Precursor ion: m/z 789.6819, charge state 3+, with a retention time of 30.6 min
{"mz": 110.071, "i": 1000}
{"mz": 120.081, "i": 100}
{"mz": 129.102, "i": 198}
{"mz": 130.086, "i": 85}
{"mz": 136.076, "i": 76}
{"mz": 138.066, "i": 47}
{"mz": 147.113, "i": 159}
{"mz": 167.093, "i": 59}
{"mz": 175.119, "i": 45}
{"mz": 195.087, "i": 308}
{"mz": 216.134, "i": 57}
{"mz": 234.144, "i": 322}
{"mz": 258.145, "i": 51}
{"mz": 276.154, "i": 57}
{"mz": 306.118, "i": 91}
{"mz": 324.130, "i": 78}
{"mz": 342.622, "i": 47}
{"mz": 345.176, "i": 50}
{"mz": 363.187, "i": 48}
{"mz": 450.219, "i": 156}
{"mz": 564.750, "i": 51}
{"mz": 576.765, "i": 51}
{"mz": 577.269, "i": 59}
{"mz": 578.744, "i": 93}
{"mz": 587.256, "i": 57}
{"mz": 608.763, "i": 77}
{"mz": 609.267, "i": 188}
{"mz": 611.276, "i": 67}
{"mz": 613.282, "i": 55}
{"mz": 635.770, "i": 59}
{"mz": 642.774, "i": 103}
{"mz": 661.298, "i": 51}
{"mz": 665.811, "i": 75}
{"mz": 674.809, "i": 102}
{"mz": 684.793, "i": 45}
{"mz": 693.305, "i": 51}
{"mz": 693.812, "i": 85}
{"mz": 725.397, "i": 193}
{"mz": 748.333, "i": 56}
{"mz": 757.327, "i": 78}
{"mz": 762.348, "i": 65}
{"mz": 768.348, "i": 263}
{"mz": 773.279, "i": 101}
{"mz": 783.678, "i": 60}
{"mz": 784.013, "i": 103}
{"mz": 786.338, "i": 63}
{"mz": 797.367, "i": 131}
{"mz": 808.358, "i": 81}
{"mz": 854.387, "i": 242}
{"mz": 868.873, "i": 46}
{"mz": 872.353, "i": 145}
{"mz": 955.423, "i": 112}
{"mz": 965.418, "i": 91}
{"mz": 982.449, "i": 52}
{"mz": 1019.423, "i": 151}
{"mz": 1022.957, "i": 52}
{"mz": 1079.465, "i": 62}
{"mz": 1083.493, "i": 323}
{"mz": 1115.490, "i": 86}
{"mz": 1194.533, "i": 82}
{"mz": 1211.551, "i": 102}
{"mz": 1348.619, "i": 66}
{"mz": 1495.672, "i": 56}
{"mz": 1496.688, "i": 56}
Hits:
  HGESGSM(+15.99)AVFHQTQGPSYSESK | 0.99
PTMs: oxidation on M7 | Calculated monoisotopic mass: 2366.0233 Da | Explained intensity: 76% | Bond coverage: 15 of 21 | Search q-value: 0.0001 | Protein match: Poliovirus receptor (PVR, P15151)
Explained peaks: 147.113: y1+, 234.144: y2+, 363.187: y3+, 450.219: y4+, 613.282: y5+, 797.367: y7+, 854.387: y8+, 982.449: y9+, 1083.493: y10+, 1211.551: y11+, 1348.619: y12+, 674.809: y12++, 1495.672: y13+, 1115.490: y21++, 195.087: b2+, 324.130: b3+, 872.353: b9+, 1019.423: b10+, 578.744: b11++, 642.774: b12++, 757.327: b14++, 129.102: y1-H2O+, 130.086: y1-NH3+, 216.134: y2-H2O+, 345.176: y3-H2O+, 965.418: y9-NH3+, 1194.533: y11-NH3+, 306.118: b3-H2O+, 342.622: b7-H2O++, 808.358: b9-CH4SO+, 955.423: b10-CH4SO+, 868.873: b17-H2O++, 167.093: a2+, 768.348: prec-CH4SO+++, 783.678: prec-H2O+++, 110.071: immonium H, 120.081: immonium F, 136.076: immonium Y, 784.013: prec-H2O+++ M+1, 1496.688: y13+ M+1

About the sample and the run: organism=Homo sapiens. Conditions of this sample: strain: VCaP; material: prostate cancer cell line. Enzyme used for proteolysis: trypsin. Mass spectrometer: Q Exactive Plus. Fragmentation method: HCD.